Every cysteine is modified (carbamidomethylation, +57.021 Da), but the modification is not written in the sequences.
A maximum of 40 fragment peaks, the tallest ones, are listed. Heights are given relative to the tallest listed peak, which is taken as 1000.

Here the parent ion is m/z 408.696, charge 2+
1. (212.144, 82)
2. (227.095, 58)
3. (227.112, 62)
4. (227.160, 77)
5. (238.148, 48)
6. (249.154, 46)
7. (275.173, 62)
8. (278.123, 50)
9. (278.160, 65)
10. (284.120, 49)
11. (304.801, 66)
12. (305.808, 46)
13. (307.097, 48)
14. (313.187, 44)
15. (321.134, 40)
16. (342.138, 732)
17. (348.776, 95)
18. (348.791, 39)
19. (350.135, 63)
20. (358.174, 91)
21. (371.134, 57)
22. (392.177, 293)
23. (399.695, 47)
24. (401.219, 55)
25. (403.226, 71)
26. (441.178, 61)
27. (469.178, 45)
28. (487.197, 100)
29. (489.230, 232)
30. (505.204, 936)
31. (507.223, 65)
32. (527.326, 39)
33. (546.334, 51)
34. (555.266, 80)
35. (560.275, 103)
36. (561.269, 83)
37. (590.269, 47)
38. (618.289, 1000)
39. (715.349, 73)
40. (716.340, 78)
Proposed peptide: TPLYDAH, high, 98%
PTMs: none; Chemical formula: C37H53N9O12; Monoisotopic mass: 815.3814 Da; Cleavages seen: 5 of 6; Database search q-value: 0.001; Specificity: one end was not made by the enzyme
Peak annotations:
1. (212.144, 82) <none>
2. (227.095, 58) <none>
3. (227.112, 62) <y2>
4. (227.160, 77) <none>
5. (238.148, 48) <none>
6. (249.154, 46) <none>
7. (275.173, 62) <none>
8. (278.123, 50) <none>
9. (278.160, 65) <none>
10. (284.120, 49) <none>
11. (304.801, 66) <none>
12. (305.808, 46) <none>
13. (307.097, 48) <none>
14. (313.187, 44) <none>
15. (321.134, 40) <none>
16. (342.138, 732) <y3>
17. (348.776, 95) <none>
18. (348.791, 39) <none>
19. (350.135, 63) <int(YDA)>
20. (358.174, 91) <y6^2>
21. (371.134, 57) <none>
22. (392.177, 293) <none>
23. (399.695, 47) <p-H2O^2>
24. (401.219, 55) <none>
25. (403.226, 71) <none>
26. (441.178, 61) <none>
27. (469.178, 45) <none>
28. (487.197, 100) <y4-H2O>
29. (489.230, 232) <none>
30. (505.204, 936) <y4>
31. (507.223, 65) <none>
32. (527.326, 39) <none>
33. (546.334, 51) <none>
34. (555.266, 80) <none>
35. (560.275, 103) <int(PLYDA)>
36. (561.269, 83) <none>
37. (590.269, 47) <none>
38. (618.289, 1000) <y5>
39. (715.349, 73) <y6>
40. (716.340, 78) <none>

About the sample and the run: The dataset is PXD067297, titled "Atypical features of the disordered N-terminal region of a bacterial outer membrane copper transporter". The sample under study is from Caulobacter vibrioides NA1000. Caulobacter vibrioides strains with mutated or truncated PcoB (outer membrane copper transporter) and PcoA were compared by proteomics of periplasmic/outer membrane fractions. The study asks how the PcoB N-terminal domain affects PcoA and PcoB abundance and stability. Digested with trypsin. Recorded on timsTOF Pro.